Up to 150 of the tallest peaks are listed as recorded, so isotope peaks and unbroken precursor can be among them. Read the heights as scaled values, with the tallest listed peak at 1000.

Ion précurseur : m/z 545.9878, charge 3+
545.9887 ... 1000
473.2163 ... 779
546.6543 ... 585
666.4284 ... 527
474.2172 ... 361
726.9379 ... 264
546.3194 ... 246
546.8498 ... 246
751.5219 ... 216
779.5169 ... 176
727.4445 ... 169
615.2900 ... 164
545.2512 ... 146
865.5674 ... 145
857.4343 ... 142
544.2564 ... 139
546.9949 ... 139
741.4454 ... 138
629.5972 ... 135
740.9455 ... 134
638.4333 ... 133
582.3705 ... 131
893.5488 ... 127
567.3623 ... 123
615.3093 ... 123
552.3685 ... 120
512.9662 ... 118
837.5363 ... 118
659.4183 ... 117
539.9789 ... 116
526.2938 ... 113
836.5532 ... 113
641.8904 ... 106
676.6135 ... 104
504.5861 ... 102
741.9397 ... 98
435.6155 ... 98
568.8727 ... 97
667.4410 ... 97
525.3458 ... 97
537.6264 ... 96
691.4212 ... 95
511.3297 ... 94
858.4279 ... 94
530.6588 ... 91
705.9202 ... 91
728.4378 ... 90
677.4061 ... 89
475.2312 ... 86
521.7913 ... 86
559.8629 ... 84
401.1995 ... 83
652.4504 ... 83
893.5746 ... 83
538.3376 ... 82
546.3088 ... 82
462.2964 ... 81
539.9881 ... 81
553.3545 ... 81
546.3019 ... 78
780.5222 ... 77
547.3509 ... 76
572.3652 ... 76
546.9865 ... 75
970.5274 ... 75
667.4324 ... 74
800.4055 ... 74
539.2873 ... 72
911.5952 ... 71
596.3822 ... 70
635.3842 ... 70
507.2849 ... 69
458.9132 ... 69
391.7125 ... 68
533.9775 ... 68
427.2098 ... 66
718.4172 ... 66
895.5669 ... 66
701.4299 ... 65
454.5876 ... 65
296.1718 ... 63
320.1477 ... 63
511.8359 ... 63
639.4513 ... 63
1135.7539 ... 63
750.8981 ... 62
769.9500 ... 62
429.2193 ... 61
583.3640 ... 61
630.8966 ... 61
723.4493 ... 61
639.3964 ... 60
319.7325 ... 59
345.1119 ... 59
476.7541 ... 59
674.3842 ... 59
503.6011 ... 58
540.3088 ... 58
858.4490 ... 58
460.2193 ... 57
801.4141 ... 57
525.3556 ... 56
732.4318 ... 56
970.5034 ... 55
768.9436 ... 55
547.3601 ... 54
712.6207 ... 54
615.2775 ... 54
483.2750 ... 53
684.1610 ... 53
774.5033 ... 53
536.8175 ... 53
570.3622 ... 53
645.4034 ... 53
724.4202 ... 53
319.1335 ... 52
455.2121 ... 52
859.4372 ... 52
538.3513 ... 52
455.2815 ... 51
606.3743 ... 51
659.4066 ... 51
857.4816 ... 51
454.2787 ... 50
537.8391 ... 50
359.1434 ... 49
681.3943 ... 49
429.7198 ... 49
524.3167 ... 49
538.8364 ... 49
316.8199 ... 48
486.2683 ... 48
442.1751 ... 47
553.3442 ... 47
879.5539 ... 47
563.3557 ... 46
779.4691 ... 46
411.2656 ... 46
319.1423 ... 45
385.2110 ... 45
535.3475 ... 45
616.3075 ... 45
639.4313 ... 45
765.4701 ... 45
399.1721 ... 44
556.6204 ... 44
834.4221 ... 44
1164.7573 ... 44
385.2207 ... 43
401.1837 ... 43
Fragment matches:
- 545.9887: precursor+++
- 473.2163: y4
- 666.4284: b6
- 474.2172: y4 M+1
- 546.3194: precursor+++ M+1
- 751.5219: a7
- 779.5169: b7
- 615.2900: y6
- 865.5674: a9
- 857.4343: y9
- 544.2564: y5
- 741.4454: b15++ M+1
- 740.9455: b15++
- 638.4333: a6
- 582.3705: b12++
- 893.5488: b9
- 567.3623: internal PRTVI
- 512.9662: y15+++
- 539.9789: precursor-H2O+++
- 836.5532: b8
- 511.3297: b10++
- 538.3376: b11-NH3++
- 553.3545: b5
- 780.5222: b7 M+1
- 667.4324: b6 M+1
- 800.4055: y8
- 511.8359: b10++ M+1
- 429.2193: y9++
- 630.8966: b13++
- 540.3088: precursor-H2O+++ M+1
- 801.4141: y8 M+1
- 525.3556: a5
- 732.4318: b15-NH3++
- 970.5034: y10
- 768.9436: y15++
- 659.4066: b14++
- 454.2787: b4
- 537.8391: b11-H2O++
- 429.7198: y9++ M+1
- 538.8364: b11-NH3++ M+1
- 319.1423: y2
- 535.3475: b5-H2O
- 639.4313: a6 M+1
Peptide candidates:
1. VPRTVIIGGKAAPGYH	0.99
Modified residues: none; Chemical formula: C75H122N22O19; Backbone bonds with an ion: 13 of 15; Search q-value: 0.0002; Organism: Mus musculus; Observed mass: 1634.942 Da

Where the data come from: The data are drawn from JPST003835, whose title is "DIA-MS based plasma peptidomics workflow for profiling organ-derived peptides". Taxon: Mus musculus. Digestion enzyme: none used. The instrument was timsTOF HT.